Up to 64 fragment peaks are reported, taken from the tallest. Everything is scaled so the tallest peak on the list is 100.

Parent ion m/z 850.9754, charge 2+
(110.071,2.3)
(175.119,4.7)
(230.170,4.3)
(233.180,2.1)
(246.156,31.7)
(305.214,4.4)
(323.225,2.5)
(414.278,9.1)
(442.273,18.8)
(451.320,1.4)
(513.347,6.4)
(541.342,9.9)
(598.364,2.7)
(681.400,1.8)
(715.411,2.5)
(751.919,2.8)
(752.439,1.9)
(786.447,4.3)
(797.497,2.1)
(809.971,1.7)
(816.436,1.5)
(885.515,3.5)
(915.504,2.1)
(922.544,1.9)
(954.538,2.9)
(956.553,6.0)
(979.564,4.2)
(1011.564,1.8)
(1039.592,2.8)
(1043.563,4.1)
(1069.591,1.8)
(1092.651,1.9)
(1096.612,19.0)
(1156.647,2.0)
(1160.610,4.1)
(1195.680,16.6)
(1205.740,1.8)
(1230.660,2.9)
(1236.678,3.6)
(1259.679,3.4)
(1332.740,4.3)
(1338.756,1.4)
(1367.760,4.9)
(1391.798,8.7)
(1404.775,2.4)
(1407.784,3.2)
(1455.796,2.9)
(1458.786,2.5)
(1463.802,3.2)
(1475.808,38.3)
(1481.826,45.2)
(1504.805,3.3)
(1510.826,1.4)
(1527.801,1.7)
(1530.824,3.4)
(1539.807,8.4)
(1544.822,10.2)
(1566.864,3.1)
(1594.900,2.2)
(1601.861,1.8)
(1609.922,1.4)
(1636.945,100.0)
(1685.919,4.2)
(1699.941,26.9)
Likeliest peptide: (tmtpro)-HVGM(ox)AVAGLLADAR
Assignment confidence: almost certain
Mods: a TMTpro tag on the N-terminus and oxidation on M4
Calculated monoisotopic mass: 1699.9364 Da
Precursor mass error: -0.1 ppm
Fragment ions:
- y1, 175.119
- y2, 246.156
- y7, 715.411
- y8, 786.447
- y9, 885.515
- y10, 956.553
- y12, 1160.610
- y13, 1259.679
- b1, 442.273
- b2, 541.342
- b3, 598.364
- b5, 816.436
- b6, 915.504
- b8, 1043.563
- b9, 1156.647
- b12, 1455.796
- y11-CH4SO, 1039.592
- y12-CH4SO, 1096.612
- y13-CH4SO, 1195.680
- b4-CH4SO, 681.400
- b5-CH4SO, 752.439
- b7-CH4SO, 922.544
- b8-CH4SO, 979.564
- b9-CH4SO, 1092.651
- b10-CH4SO, 1205.740
- b12-CH4SO, 1391.798
- a1, 414.278
- a2, 513.347
- immonium H, 110.071
- whole tag, 305.214

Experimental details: Taxonomy: Rattus norvegicus. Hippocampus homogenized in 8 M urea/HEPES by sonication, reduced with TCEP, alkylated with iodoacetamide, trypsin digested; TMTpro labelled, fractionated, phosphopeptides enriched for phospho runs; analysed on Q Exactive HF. Conditions of this sample: material: hippocampus; time: young adult (8 weeks old at start); tmt mix: ethanol gavage and water gavage rats; fraction: 9. Enzymatic digestion was performed using trypsin. Which instrument? Q Exactive HF.